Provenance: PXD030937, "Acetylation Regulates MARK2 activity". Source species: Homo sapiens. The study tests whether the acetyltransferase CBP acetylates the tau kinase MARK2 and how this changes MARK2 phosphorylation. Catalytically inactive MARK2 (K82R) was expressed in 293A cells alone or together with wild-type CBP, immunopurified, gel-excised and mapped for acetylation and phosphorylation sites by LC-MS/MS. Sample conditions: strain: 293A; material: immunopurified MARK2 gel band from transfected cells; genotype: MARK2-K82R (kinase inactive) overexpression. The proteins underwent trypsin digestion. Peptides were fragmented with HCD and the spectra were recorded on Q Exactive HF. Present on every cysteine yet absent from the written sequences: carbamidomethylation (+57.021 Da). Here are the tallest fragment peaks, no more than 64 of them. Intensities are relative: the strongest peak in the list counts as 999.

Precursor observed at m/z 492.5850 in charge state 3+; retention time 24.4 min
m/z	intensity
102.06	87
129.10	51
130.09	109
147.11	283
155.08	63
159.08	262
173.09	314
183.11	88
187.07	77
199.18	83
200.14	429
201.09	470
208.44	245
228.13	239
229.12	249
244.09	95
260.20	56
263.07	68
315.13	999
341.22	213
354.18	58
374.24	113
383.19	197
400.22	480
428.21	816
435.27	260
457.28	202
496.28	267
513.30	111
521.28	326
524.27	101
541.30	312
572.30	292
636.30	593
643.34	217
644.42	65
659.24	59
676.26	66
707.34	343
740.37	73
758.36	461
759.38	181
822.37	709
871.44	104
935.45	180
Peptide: AENLLLDADM[Oxidation]NIK 99%
Modifications: oxidation on M10
Formula: C62H106N16O23S
Theoretical neutral mass: 1474.7337 Da
Precursor error: -0.4 ppm
Intensity explained: 80%
Bonds covered: 11 of 12
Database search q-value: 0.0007
Fragment matches: 147.11 -> y1 | 260.20 -> y2 | 374.24 -> y3 | 521.28 -> y4 | 636.30 -> y5 | 707.34 -> y6 | 354.18 -> y6++ | 822.37 -> y7 | 935.45 -> y8 | 201.09 -> b2 | 315.13 -> b3 | 428.21 -> b4 | 541.30 -> b5 | 129.10 -> y1-H2O | 130.09 -> y1-NH3 | 457.28 -> y4-CH4SO | 643.34 -> y6-CH4SO | 572.30 -> y10-H2O++ | 524.27 -> b5-NH3 | 173.09 -> a2 | 400.22 -> a4 | 513.30 -> a5 | 159.08 -> internal DA-CO | 187.07 -> internal DA | 200.14 -> internal NL-CO | 228.13 -> internal NL | 229.12 -> internal LD | 244.09 -> internal EN | 263.07 -> internal DM[Oxidation] | 341.22 -> internal NLL | 102.06 -> immonium E